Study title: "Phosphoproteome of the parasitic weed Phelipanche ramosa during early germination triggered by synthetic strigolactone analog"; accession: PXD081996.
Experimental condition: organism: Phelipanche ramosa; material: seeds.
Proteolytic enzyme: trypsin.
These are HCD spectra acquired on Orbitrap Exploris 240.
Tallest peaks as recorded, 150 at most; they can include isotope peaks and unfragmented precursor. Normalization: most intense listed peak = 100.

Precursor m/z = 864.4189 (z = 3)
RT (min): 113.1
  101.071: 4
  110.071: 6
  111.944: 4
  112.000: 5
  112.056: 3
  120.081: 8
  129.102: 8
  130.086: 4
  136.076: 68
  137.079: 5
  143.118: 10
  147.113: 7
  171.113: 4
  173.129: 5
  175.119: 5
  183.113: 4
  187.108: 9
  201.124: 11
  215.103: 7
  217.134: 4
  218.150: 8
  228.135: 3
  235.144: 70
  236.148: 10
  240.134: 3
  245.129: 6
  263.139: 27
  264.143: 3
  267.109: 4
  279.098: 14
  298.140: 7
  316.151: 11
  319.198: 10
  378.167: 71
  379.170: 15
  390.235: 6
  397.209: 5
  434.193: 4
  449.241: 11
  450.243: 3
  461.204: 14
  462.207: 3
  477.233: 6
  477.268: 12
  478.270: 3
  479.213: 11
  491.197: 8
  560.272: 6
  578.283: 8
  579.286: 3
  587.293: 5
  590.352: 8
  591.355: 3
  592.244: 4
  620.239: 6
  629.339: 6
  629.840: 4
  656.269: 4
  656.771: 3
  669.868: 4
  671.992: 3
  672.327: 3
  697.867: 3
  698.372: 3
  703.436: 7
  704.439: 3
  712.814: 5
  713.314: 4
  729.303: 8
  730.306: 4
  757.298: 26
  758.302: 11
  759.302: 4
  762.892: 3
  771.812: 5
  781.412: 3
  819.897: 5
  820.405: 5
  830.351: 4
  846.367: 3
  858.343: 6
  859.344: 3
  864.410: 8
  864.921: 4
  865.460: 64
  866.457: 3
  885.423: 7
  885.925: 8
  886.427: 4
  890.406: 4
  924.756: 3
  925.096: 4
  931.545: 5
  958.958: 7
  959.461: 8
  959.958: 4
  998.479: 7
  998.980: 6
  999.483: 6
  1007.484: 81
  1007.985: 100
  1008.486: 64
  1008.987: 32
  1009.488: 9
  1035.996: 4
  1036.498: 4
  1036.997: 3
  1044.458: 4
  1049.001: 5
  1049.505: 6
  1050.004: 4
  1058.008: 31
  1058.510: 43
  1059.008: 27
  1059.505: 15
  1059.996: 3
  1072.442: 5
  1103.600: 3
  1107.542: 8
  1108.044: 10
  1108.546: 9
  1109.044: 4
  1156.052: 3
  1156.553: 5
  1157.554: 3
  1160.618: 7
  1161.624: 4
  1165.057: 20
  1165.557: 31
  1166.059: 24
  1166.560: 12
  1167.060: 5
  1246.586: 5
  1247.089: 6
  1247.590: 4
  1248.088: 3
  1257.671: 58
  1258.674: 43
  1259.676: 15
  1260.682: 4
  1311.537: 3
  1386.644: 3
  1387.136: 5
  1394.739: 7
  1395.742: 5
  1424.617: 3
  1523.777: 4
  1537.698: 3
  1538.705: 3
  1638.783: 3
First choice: no peptide assigned
Precursor neutral mass: 2590.235 Da